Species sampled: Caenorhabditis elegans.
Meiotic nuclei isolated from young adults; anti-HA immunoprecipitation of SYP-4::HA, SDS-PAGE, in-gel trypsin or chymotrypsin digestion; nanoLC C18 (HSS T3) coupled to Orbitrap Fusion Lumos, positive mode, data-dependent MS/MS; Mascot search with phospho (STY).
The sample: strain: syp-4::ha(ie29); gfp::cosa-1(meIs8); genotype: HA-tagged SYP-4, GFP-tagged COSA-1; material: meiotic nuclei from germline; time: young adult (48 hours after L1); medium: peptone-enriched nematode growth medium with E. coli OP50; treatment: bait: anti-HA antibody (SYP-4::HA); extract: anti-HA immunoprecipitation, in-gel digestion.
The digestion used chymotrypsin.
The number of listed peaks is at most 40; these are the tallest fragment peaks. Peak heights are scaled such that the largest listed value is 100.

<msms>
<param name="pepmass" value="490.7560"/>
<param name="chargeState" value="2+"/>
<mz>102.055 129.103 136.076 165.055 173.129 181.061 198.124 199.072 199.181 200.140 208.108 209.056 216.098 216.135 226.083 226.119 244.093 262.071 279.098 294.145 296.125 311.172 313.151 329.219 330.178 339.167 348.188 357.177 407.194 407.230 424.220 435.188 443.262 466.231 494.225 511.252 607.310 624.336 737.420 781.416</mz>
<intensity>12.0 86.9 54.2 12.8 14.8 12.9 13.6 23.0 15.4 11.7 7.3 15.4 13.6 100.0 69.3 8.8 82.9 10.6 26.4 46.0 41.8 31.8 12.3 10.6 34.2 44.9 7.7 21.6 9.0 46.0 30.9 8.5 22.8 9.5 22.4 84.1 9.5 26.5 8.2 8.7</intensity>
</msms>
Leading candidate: ENLISKNY
Probability correct: 99%
Also possible: none
PTMs: none; Formula: C43H69N11O15; Error: -0.0 ppm; Share of listed intensity explained: 66%; Cleavages seen: 5 of 7; Observed mass: 979.497 Da; Residues the ladder does not order: E1-N2, N7-Y8
Explained peaks: a1 (102.055), Y immonium (136.076), internal-SK-18 (198.124), a2 (216.098), internal-SK (216.135), b2-18 (226.083), b2 (244.093), y2-17 (279.098), y2 (296.125), internal-ISK (329.219), internal-SKN (330.178), b3-18 (339.167), b3 (357.177), y3-17 (407.194), y3 (424.220), internal-ISKN (443.262), y4-17 (494.225), y4 (511.252), y5-17 (607.310), y5 (624.336), y6 (737.420), b7-18 (781.416)